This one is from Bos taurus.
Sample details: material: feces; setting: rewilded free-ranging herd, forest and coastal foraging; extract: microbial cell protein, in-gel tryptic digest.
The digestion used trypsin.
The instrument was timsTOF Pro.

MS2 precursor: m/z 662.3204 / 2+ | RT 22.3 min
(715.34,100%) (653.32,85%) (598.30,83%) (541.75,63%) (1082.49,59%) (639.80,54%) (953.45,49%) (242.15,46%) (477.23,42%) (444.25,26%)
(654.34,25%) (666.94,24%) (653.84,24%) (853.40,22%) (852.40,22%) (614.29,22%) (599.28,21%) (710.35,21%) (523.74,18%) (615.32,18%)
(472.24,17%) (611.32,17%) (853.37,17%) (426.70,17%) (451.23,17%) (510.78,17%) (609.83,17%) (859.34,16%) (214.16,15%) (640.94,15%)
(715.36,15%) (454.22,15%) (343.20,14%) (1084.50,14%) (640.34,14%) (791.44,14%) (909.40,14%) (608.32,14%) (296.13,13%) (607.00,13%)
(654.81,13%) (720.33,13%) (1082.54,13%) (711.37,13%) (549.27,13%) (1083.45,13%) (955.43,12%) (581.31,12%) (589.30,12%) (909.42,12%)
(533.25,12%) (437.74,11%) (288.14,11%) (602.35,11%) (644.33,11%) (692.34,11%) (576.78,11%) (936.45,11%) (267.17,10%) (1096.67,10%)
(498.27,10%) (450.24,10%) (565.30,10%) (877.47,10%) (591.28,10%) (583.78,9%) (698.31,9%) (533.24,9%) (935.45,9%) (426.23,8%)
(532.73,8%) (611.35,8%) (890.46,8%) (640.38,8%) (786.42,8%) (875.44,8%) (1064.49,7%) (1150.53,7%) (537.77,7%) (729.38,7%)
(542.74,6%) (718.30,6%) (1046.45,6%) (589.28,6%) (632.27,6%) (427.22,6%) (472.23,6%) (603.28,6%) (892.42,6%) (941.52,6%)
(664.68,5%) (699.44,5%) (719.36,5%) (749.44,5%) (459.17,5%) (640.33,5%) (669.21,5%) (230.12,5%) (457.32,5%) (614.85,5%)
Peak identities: 451.23 -> y3, 614.29 -> y4, 715.34 -> y5, 852.40 -> y6, 426.70 -> y6++, 953.45 -> y7, 477.23 -> y7++, 1082.49 -> y8, 541.75 -> y8++, 598.30 -> y9++, 242.15 -> b2, 472.24 -> b4, 710.35 -> b6, 698.31 -> y5-NH3, 935.45 -> y7-H2O, 1064.49 -> y8-H2O, 532.73 -> y8-H2O++, 533.24 -> y8-NH3++, 589.28 -> y9-H2O++, 454.22 -> b4-H2O, 591.28 -> b5-H2O, 692.34 -> b6-H2O, 214.16 -> a2, 343.20 -> a3, 444.25 -> a4, 653.32 -> prec-H2O++, 853.40 -> y6 isotope
Best candidate: [Carbamidomethyl]-ALETHTYFER
Probability correct: 0.85
Calculated mass: 1322.6255 Da; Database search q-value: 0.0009; Neutral mass: 1322.626 Da